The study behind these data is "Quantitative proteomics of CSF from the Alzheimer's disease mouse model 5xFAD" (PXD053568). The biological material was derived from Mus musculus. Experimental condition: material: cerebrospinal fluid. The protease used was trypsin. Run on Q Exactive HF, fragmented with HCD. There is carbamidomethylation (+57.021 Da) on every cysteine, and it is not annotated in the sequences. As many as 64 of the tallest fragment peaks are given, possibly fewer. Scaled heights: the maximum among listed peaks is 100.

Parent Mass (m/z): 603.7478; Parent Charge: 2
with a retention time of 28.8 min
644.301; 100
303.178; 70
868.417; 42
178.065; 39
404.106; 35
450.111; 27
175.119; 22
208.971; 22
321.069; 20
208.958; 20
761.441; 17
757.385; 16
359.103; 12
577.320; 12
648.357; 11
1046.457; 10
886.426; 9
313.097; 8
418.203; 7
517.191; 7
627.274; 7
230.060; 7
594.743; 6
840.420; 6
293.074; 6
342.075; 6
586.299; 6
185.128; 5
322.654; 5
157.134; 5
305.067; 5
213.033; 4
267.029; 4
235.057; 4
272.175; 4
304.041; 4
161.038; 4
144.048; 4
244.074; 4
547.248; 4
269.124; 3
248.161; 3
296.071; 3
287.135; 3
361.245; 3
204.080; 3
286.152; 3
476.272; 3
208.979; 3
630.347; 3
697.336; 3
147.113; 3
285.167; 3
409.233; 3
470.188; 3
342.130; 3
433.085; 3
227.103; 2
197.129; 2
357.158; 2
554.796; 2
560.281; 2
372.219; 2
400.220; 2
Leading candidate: CCT[+27.9949]LPEDQR
Confidence: 90%
Modified residues: formylation on T3
Formula: C46H75N15O19S2
Precursor mass error: +0.4 ppm
Backbone bonds with an ion: 8 of 8
Source protein: Albumin (Alb, P07724)
Position in protein: 461-469
Assignments: {"175.119": "y1", "227.103": "internal PE", "285.167": "y2-18", "286.152": "y2-17", "293.074": "a2", "303.178": "y2", "321.069": "b2", "322.654": "y5^2", "342.130": "internal PED", "418.203": "y3", "450.111": "b3", "470.188": "internal PEDQ", "547.248": "y4", "594.743": "prec-18^2", "627.274": "y5-17", "644.301": "y5", "757.385": "y6", "868.417": "y7-18", "886.426": "y7", "1046.457": "y8"}